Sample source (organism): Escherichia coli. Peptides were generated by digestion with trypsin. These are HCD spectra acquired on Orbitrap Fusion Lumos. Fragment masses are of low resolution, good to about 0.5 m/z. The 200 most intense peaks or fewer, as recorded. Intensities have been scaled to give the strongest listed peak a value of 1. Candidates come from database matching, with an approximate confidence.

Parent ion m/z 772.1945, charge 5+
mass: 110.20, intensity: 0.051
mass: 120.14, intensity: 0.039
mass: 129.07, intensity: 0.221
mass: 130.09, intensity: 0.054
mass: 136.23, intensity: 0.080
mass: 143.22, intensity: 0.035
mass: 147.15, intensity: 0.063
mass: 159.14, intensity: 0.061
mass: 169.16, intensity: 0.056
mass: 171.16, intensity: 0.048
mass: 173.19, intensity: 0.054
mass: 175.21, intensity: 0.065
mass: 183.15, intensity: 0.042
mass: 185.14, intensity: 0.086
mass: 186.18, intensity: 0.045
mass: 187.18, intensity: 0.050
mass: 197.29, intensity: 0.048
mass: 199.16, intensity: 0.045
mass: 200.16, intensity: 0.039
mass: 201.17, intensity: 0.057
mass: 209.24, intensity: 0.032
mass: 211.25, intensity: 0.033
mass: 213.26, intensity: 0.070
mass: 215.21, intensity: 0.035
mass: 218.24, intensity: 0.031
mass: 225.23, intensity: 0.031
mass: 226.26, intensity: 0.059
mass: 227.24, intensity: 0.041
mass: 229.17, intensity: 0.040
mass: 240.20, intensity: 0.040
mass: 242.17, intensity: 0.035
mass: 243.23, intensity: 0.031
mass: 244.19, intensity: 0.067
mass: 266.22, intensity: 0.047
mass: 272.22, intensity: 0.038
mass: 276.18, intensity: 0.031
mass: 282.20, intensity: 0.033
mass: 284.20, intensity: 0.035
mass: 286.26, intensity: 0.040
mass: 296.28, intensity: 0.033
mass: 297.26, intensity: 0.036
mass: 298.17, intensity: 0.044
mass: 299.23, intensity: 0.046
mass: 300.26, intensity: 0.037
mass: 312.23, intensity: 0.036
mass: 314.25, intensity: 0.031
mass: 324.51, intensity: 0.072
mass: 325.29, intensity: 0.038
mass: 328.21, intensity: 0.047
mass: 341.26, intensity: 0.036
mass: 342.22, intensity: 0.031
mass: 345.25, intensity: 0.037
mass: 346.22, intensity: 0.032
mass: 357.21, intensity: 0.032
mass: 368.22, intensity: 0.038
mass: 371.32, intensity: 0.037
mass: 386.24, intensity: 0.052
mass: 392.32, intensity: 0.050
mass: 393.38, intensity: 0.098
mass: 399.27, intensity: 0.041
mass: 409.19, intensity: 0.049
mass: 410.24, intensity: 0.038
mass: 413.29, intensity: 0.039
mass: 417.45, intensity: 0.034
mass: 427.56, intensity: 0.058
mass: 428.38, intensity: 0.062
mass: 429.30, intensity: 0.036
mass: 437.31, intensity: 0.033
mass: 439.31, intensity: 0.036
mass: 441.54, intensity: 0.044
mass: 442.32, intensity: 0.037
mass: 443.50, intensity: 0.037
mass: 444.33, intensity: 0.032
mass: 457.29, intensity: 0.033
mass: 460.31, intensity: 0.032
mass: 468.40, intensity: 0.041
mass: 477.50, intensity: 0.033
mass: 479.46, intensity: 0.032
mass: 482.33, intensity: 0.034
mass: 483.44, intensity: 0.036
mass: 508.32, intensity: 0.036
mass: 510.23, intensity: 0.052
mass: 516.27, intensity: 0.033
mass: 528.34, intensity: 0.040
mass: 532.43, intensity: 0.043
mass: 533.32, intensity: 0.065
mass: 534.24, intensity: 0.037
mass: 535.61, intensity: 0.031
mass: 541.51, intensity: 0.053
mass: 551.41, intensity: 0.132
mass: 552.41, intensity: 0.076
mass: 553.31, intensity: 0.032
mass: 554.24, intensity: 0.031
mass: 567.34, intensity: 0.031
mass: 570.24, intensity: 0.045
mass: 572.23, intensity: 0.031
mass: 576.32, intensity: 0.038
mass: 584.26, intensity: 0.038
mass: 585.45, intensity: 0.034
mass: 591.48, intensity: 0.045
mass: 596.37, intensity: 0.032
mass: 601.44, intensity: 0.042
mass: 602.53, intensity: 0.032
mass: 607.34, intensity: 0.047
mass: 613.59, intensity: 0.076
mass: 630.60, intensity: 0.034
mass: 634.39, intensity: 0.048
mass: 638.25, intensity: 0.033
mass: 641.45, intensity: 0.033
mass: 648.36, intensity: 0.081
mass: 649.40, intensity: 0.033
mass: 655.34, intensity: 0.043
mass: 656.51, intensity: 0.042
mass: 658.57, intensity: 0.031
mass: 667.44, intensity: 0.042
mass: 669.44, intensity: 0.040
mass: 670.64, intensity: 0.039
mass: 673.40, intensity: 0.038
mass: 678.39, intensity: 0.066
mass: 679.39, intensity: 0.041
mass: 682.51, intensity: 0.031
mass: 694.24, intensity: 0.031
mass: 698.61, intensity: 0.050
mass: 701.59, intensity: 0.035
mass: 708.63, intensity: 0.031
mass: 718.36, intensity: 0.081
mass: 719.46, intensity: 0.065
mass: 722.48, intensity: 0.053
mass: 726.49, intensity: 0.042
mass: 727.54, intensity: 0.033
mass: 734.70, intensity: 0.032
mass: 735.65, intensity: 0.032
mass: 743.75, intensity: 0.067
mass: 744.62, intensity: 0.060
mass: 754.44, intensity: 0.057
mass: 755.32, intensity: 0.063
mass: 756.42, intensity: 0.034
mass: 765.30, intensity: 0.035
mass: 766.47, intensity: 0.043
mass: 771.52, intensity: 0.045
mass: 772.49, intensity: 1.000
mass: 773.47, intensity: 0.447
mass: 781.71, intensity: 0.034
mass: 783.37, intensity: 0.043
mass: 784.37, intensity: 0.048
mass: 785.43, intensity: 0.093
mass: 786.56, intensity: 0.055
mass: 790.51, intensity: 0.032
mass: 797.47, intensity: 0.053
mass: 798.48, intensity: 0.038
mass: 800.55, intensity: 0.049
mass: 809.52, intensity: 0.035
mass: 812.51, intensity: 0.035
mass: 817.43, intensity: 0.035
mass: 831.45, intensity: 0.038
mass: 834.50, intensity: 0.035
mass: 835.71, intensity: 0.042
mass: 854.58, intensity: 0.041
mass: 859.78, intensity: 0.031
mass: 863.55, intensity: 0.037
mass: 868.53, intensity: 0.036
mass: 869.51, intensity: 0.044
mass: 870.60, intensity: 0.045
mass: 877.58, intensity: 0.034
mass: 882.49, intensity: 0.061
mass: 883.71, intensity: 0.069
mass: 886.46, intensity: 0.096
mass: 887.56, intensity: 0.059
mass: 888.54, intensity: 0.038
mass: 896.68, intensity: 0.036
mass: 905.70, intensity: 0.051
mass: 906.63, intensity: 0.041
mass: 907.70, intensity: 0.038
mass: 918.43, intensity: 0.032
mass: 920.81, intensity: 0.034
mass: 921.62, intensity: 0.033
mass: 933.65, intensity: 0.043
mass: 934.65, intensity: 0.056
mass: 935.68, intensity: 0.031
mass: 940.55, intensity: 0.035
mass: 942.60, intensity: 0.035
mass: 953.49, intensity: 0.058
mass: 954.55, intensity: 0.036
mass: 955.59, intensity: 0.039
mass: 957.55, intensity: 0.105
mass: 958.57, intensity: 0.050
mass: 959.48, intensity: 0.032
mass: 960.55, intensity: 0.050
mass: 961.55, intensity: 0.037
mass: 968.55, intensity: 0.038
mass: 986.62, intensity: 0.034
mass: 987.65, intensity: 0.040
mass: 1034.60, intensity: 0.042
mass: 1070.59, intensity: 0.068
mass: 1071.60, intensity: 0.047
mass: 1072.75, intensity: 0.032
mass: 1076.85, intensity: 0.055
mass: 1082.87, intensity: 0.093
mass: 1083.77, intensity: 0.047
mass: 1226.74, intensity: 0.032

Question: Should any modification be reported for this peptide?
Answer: No, none to report.

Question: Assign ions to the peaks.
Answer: y1 +R (175.21); y4 +ETQ (533.32); y5 +D (648.36); y6 +H (785.43); y6++ (393.38); y7 +T (886.46); y8 +A (957.55); y9 +L (1070.59); y19++ (1082.87); y24+++ (883.71); b3 +VPS (284.20); b6 +HAD (607.34); b7 +F (754.44); b8 +Q (882.49); b9 +A (953.49); b3-H2O (266.22); a2 (169.16); imm(H) (110.20); imm(F) (120.14); y5 13C (649.40); y6 13C (786.56); y7 13C (887.56); b9 13C (954.55); y8 13C (958.57); y9 13C (1071.60)

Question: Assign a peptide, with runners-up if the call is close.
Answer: VPSHADFQAQQGLADKPLIDKEIGEVLATHDETQR - 99%

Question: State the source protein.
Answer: Nickel-binding periplasmic protein (nikA, P33590), residues 435 to 469.

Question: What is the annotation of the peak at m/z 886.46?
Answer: At m/z 886.46 the ion is y7, which denotes the last 7 residues (THDETQR), charge 1+.